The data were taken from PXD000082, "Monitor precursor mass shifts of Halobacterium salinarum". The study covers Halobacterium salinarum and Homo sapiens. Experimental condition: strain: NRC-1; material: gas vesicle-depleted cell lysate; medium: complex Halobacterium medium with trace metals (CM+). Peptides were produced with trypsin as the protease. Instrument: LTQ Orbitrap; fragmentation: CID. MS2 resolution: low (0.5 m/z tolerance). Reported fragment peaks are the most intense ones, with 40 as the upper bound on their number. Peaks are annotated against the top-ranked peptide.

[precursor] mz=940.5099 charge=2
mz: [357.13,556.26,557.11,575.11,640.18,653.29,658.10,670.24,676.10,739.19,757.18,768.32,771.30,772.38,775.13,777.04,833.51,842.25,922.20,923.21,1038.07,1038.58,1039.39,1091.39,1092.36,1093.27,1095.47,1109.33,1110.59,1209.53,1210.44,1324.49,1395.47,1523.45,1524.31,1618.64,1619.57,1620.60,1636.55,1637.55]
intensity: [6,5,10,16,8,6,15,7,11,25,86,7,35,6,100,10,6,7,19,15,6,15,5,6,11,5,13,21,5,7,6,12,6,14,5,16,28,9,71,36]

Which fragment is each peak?
357.13 is y3, 670.24 is y6, 771.30 is y7, 1038.58 is y10, 1095.47 is y11, 1209.53 is y12, 777.04 is y15(2+), 833.51 is y16(2+), 842.25 is b8, 1109.33 is b11, 1210.44 is b12, 1395.47 is b14, 1523.45 is b15, 1636.55 is b16, 922.20 is b9-17, 1091.39 is b11-18, 1092.36 is b11-17, 1618.64 is b16-18, 1619.57 is b16-17, 757.18 is a7, 1324.49 is y13 or b13, 772.38 is y7 isotope, 1039.39 is y10 isotope, 1093.27 is b11-17 isotope, 1524.31 is b15 isotope, 1620.60 is b16-17 isotope, 1637.55 is b16 isotope

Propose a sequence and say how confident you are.
  TLIVEDNGPGITNAQIPK: 0.99

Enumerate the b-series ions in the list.
b8, b11, b12, b14, b15 and b16.

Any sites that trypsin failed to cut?
Zero missed sites.